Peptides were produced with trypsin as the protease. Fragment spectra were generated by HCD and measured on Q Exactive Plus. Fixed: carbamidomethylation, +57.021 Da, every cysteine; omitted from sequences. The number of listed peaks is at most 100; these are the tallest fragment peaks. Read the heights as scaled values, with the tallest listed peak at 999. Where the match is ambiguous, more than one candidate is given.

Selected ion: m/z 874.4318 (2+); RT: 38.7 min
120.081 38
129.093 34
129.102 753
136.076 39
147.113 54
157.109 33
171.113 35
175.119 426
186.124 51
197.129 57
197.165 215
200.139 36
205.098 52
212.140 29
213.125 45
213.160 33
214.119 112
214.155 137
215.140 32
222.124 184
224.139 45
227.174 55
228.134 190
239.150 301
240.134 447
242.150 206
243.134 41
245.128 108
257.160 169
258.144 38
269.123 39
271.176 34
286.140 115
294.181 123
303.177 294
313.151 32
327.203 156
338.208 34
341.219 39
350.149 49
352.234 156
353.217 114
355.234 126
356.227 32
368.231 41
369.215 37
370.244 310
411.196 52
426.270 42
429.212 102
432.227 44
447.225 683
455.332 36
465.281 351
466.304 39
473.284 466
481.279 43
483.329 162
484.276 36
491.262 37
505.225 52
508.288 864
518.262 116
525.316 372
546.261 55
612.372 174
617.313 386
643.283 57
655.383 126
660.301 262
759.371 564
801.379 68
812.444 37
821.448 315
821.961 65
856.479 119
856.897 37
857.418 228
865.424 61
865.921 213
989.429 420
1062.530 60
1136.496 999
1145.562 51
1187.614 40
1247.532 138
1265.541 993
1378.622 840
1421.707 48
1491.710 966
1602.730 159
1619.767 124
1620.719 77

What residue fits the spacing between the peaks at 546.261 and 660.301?
Delta = 114.040; match: asparagine (N) (residue mass 114.043).

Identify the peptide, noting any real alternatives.
KQLLEFDDVNNEQR
ID confidence: near certain

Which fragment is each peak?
{"120.081": "F immonium", "157.109": "y1-H2O", "175.119": "y1", "186.124": "VN-CO internal", "214.119": "VN internal", "214.155": "QL-CO internal", "215.140": "LE-CO internal", "227.174": "LL internal", "239.150": "b2-H2O", "240.134": "b2-NH3", "242.150": "QL internal", "243.134": "LE internal", "257.160": "b2", "303.177": "y2", "352.234": "b3-H2O", "353.217": "b3-NH3", "355.234": "QLL internal", "370.244": "b3", "455.332": "a4", "466.304": "b4-NH3", "483.329": "b4", "484.276": "QLLE internal", "505.225": "LEFD internal", "546.261": "y4", "612.372": "b5", "643.283": "y5-NH3", "660.301": "y5", "759.371": "y6", "801.379": "y13-H2O++", "865.424": "precursor-H2O++", "865.921": "precursor-NH3++", "989.429": "y8", "1136.496": "y9", "1247.532": "y10-H2O", "1265.541": "y10", "1378.622": "y11", "1491.710": "y12", "1602.730": "y13-NH3", "1619.767": "y13"}

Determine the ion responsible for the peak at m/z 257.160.
That's b2 at m/z 257.160, in other words the first 2 residues (KQ), charge 1+.

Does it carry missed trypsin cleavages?
Missed sites: 1, after K1.

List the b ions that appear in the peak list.
b2, b3, b4 and b5.